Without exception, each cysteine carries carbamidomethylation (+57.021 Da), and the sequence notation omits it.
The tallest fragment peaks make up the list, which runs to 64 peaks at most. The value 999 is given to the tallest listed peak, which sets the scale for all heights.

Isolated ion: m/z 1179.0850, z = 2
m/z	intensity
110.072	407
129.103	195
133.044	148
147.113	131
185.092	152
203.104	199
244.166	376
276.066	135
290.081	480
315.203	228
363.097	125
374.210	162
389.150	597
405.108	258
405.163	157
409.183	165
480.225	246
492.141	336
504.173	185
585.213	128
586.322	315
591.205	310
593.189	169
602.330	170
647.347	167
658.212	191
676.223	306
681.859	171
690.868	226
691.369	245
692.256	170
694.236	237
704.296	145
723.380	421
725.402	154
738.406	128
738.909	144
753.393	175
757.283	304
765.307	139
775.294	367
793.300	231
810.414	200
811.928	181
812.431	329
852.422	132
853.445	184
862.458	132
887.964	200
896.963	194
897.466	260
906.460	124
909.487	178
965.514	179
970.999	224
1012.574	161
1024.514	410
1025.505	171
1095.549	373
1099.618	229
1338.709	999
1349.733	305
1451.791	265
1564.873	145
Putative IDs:
1. TTSDCEVIIPLYLEHGVDAPK - 99%
Modifications: only the fixed ones
Formula: C104H165N25O35S
Theoretical neutral mass: 2356.1621 Da
Precursor error: -2.8 ppm
Matched intensity: 51%
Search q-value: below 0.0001
Measured neutral mass: 2356.155 Da
Assignments: imm(H) = 110.072, y1-H2O = 129.103, imm(C(cam)) = 133.044, y1 = 147.113, b2-H2O = 185.092, b2 = 203.104, y2 = 244.166, y3 = 315.203, internal SDC = 363.097, internal PLY = 374.210, internal CEV = 389.150, internal DCE = 405.108, b4 = 405.163, internal HGVD = 409.183, internal SDCE = 492.141, internal DCEV = 504.173, y6 = 586.322, b6-H2O = 676.223, b6 = 694.236, y7 = 723.380, internal PLYLEH = 753.393, a7 = 765.307, b7-H2O = 775.294, b7 = 793.300, y8 = 852.422, y9 = 965.514, y12 = 1338.709, y13 = 1451.791, y14 = 1564.873

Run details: This sample is of Neurospora crassa origin. Experimental condition: strain: FGSC 2489; genotype: wild type; medium: Vogel's salts, pre-grown on 2% sucrose; treatment: cellobiose; dose: 0.5%; time: 2 minute. Digested with trypsin. These spectra were measured on Q Exactive.